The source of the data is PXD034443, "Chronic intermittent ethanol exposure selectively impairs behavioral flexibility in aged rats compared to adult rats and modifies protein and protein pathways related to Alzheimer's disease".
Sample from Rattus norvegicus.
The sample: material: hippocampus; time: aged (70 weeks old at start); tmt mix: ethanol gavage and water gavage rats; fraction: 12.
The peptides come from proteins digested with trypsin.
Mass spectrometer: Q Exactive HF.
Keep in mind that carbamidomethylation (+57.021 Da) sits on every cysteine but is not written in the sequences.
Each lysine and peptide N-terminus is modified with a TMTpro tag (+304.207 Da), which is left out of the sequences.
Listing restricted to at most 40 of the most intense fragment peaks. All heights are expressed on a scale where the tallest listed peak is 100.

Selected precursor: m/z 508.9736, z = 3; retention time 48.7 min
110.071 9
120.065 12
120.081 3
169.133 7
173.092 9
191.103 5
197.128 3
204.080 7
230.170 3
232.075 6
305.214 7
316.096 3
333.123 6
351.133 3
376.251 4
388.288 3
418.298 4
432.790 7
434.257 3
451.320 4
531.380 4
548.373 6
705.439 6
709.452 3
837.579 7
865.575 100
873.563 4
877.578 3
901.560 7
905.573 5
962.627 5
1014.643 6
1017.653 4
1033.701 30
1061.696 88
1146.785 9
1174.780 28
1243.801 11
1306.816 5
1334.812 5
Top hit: AGKPVICAT (99%)
Elemental formula: C55[13C]14H119N13[15N]4O18S; Theoretical neutral mass: 1523.8991 Da; Error: -0.1 ppm; Bonds covered: 7 of 8; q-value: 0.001; Peptide ends: one end was not made by the enzyme
Ion assignments:
y1 120.065
y2 191.103
y3 351.133
b1 376.251
b3 865.575
b4 962.627
b5 1061.696
b6 1174.780
b7 1334.812
y2-H2O 173.092
y3-H2O 333.123
a3 837.579
a5 1033.701
a6 1146.785
a7 1306.816
internal-PV-CO 169.133
internal-PV 197.128
internal-CA-CO 204.080
internal-CA 232.075
tag ion 305.214